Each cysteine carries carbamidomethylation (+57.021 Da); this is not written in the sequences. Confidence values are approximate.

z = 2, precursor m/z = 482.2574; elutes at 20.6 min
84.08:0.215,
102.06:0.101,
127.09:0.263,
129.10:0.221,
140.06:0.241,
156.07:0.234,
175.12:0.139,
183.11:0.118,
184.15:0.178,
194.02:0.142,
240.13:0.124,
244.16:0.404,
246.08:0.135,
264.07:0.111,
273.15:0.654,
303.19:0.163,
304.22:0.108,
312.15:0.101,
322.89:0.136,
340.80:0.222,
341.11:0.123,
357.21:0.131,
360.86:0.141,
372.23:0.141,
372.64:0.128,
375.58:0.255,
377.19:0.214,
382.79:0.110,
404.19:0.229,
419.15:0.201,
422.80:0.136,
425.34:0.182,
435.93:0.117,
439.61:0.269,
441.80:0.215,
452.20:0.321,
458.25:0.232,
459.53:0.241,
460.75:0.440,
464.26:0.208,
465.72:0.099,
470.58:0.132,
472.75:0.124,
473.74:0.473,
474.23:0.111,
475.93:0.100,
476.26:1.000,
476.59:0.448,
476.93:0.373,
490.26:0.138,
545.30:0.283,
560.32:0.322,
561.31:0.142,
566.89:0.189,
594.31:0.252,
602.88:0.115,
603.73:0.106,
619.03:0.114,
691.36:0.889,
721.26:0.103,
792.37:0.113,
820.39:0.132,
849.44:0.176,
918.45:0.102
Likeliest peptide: unknown
Precursor neutral mass: 962.500 Da

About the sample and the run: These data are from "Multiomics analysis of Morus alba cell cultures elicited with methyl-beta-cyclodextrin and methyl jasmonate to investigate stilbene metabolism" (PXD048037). Sample: Morus alba. Sample details: material: suspension culture cells; extract: total protein, phenol extraction, tryptic digest. Cleaved with trypsin. The instrument in this experiment was 6550 iFunnel Q-TOF LC/MS; ions were fragmented by CID.